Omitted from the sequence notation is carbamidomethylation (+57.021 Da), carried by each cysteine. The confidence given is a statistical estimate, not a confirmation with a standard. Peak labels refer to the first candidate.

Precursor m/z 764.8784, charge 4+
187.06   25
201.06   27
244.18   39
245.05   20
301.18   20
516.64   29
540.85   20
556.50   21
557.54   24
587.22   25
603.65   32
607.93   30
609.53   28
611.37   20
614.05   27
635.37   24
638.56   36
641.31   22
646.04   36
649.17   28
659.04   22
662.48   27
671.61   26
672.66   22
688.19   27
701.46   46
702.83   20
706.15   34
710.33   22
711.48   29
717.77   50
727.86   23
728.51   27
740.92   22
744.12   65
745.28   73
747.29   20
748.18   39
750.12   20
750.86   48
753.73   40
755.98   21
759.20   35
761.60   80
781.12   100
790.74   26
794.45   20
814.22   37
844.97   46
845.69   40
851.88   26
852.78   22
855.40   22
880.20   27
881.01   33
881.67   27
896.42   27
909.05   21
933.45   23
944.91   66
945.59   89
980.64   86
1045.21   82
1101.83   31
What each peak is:
- b2, 187.06
- y6, 701.46
- y14²⁺, 781.12
- y15²⁺, 844.97
- b9, 855.40
- y17²⁺, 944.91
- y18²⁺, 980.64
- y19²⁺, 1045.21
- y20²⁺, 1101.83
Best candidate: GEQGLVEAAIEAEAQAFEAGLRDPETQAR
Probability correct: 0.90
PTMs: none
Elemental formula: C129H206N38O48
Monoisotopic mass: 3055.4847 Da
Mass error: -0.1 ppm
Cleavages seen: 8 of 28
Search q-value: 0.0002
Protein: Enoyl-CoA hydratase/isomerase family protein (KEC54_20365, A0AAX3WB67)
Protein's organism: Methylorubrum extorquens
Order not shown by the fragments: G1-E2, Q3-A9, E13-A14, A16-D23, P24-R29

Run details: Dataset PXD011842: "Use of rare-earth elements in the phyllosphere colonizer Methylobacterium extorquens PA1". Organism of origin: Methylorubrum extorquens PA1. Conditions of this sample: strain: PA1; material: bacterial cells; setting: in planta (Arabidopsis thaliana phyllosphere). The proteins were cleaved with trypsin. Instrument used: Orbitrap Fusion. Fragmentation used: HCD. Fragments were measured at unit resolution, so match them within 0.5 m/z.